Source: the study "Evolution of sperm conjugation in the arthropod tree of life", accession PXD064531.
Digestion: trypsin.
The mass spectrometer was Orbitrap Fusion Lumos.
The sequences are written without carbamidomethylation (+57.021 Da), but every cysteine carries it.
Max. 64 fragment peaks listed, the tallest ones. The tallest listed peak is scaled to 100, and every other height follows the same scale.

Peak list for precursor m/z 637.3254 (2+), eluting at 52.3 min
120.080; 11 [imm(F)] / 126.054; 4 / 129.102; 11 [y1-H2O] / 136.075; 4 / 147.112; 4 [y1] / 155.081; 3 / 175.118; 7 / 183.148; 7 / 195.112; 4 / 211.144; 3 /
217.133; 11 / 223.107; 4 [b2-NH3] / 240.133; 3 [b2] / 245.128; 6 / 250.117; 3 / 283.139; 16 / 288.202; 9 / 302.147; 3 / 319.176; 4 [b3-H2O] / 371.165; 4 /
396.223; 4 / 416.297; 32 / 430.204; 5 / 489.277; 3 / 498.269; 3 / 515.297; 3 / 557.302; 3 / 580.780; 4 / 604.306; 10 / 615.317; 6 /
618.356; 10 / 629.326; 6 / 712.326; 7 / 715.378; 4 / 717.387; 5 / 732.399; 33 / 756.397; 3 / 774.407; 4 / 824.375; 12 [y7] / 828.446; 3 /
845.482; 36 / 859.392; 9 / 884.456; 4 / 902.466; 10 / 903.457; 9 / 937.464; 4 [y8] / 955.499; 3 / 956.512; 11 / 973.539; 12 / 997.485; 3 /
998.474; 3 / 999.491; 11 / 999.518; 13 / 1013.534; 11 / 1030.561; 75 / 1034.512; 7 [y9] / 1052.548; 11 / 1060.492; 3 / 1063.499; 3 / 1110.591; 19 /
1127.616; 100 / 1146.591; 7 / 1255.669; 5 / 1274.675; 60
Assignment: (-17.03)-QKPISFEQGEK
How sure: fairly confident, 90%
Mods: cyclisation to pyroglutamate on the N-terminus; Elemental formula: C57H88N14O19; Explained intensity: 8%; Backbone bonds with an ion: 4 of 10
Probably mixed in: FPGQLNSDLRK, charge 2, m/z 637.85; its peaks: b2 = 245.13, b3 = 302.15, y3 = 416.30, b4 = 430.20, y5 = 618.36, y6 = 732.40, y7 = 845.48, b8 = 859.39, y8 = 973.54, y9 = 1030.56, y10 = 1127.62